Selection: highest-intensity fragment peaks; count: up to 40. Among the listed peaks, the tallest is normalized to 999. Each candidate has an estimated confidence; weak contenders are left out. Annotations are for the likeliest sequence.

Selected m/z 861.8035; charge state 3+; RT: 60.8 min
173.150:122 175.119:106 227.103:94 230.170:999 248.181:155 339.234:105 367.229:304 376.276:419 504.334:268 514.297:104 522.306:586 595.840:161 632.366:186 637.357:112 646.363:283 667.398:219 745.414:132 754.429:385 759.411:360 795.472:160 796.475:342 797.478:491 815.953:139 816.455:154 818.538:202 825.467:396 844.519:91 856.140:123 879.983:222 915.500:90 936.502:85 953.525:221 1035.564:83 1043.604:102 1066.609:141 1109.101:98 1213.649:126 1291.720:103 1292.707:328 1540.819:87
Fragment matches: y1 +K(+229.16) at 376.276, y2 +Q at 504.334, y3 +Y at 667.398, y4 +S at 754.429, y5 +A at 825.467, y6 +Q at 953.525, y7 +L at 1066.609, y9 +PE at 1292.707, y11 +FT at 1540.819, y14^2+ +GK(+229.16)D at 1035.564, y15^2+ +F at 1109.101, b1 +(+229.16)-H at 367.229, b2 +F at 514.297, b5 +GK(+229.16)D at 1043.604, b5^2+ at 522.306, b6^2+ +F at 595.840, b7 +T at 1291.720, b7^2+ at 646.363, b9^2+ +PE at 759.411, b10^2+ +L at 815.953, b11^2+ +Q at 879.983, b12^2+ +A at 915.500, y6-17 at 936.502, b7-18^2+ at 637.357, a1 at 339.234, precursor-17^3+ at 856.140, PE internal at 227.103, whole tag at 230.170, b10^2+ iso1 at 816.455
Likeliest peptide: (+229.16)-HFGK(+229.16)DFTPELQASYQK(+229.16)
Match confidence: confident
Lower-ranked matches: none in contention
PTMs: a TMT 6/10/11-plex tag on the N-terminus, a TMT 6/10/11-plex tag on K4 and a TMT 6/10/11-plex tag on K16
Chemical formula: C111[13C]12H186N25[15N]3O32
Theoretical neutral mass: 2582.4102 Da
Bonds covered: 12 of 15
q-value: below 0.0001
Protein match: Hemoglobin subunit beta (HBB, P02062)

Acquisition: The material is from Equus caballus. Sample conditions: strain: Warmblood; material: gluteus medius muscle; mixed groups: myofibrillar myopathy and control horses in one TMT10 set; extract: RIPA buffer protein extract, tryptic peptides. The digesting enzyme was trypsin. Instrument: Q Exactive HF.